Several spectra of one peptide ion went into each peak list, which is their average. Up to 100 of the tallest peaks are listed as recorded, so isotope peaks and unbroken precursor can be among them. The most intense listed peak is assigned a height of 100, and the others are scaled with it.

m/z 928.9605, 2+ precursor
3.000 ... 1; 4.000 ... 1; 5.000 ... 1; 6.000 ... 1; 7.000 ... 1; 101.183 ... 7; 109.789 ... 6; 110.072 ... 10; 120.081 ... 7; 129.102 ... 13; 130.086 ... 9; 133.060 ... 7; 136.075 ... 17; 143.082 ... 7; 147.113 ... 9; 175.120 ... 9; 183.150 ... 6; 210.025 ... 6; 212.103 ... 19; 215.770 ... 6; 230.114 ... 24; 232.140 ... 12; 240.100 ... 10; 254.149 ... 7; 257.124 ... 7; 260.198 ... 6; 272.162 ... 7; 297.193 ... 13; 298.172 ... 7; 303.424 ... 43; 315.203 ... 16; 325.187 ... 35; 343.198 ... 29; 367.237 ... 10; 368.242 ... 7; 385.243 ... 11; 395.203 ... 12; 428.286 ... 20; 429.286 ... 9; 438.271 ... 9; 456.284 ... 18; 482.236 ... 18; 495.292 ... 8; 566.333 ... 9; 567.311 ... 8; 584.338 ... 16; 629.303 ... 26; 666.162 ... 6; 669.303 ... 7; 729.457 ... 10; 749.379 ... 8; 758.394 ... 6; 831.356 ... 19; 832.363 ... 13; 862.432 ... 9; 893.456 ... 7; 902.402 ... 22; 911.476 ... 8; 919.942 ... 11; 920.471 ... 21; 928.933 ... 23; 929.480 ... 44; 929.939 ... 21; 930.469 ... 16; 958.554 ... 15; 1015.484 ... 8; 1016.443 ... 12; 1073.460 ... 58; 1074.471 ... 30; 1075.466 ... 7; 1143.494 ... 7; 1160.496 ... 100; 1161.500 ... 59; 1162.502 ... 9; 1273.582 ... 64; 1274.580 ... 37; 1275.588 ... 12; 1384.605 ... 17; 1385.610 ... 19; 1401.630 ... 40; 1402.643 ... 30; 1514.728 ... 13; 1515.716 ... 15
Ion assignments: immonium F = 120.081; immonium Y = 136.075; b2 = 143.082; y1 = 175.120; b3-H2O = 212.103; b3 = 230.114; y2 = 232.140; internal ASL-H2O = 254.149; internal ASL = 272.162; a4 = 315.203; b4-H2O = 325.187; b4 = 343.198; internal ASLL = 385.243; y3 = 395.203; a5 = 428.286; a5 M+1 = 429.286; b5-H2O = 438.271; b5 = 456.284; y4 = 482.236; b6-H2O = 566.333; b6-NH3 = 567.311; b6 = 584.338; y5 = 629.303; y7 = 831.356; y7 M+1 = 832.363; y8 = 902.402; y9 = 1016.443; y10 = 1073.460; y10 M+1 = 1074.471; y10 M+2 = 1075.466; y11 = 1160.496; y11 M+1 = 1161.500; y11 M+2 = 1162.502; y12 = 1273.582; y12 M+1 = 1274.580; y12 M+2 = 1275.588; y13-NH3 = 1384.605; y13-NH3 M+1 = 1385.610; y13 = 1401.630; y13 M+1 = 1402.643; y14 = 1514.728; y14 M+1 = 1515.716
Putative IDs:
1. AASLLQLSGNASDFSYGR - 99%
Share of listed intensity explained: 69%

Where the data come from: The biological material was derived from Escherichia coli. MS/MS fragmentation: HCD.